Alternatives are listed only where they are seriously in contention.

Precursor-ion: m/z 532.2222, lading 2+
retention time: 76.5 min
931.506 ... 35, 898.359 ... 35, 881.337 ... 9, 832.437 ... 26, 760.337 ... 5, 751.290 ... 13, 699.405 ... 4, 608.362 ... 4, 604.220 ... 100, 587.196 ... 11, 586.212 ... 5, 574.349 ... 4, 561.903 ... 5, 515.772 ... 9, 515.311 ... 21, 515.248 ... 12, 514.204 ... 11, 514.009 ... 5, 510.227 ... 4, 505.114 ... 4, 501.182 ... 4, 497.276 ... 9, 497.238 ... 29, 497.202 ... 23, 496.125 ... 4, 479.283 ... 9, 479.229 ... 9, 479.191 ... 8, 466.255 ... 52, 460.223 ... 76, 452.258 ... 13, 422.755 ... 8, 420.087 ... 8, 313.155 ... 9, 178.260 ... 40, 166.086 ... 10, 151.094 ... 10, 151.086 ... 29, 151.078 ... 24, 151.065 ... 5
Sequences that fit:
  SESNGEFFF (confident)
Formula: C49H62N10O17
Calculated monoisotopic mass: 1062.4294 Da
Backbone bonds with an ion: 4 of 8
Source protein: Integrator complex subunit 2 (INTS2, Q9H0H0)
Residues: 154-162
Observed mass: 1062.430 Da
Order taken from the database: S1-S3, N4-E6
Peak identities: 166.086 = y1+; 313.155 = y2+; 460.223 = y3+; 586.212 = b6-H2O+; 587.196 = b6-NH3+; 604.220 = b6+; 751.290 = b7+; 760.337 = y6+; 881.337 = b8-NH3+; 898.359 = b8+

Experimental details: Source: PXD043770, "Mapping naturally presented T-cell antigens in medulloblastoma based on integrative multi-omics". Derived from Homo sapiens. Immunopeptidomics atlas of medulloblastoma: HLA class I and class II peptides were immunoprecipitated from tumors of patients and sequenced by LC-MS/MS to find tumor-associated antigens, compared against a benign immunopeptidome database and integrated with transcriptomic and epigenetic data. Each tumor gives HLA class I and, for some, class II eluates, often with repeated injections. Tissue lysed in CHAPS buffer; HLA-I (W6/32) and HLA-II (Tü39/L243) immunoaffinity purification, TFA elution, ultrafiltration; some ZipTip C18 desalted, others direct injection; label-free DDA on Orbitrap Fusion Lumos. Sample details: material: brain tumor tissue; clinical group: medulloblastoma; extract: HLA class I immunoprecipitation (W6/32). The workflow contained no protease digestion step. Instrument and fragmentation method: Orbitrap Fusion Lumos, CID.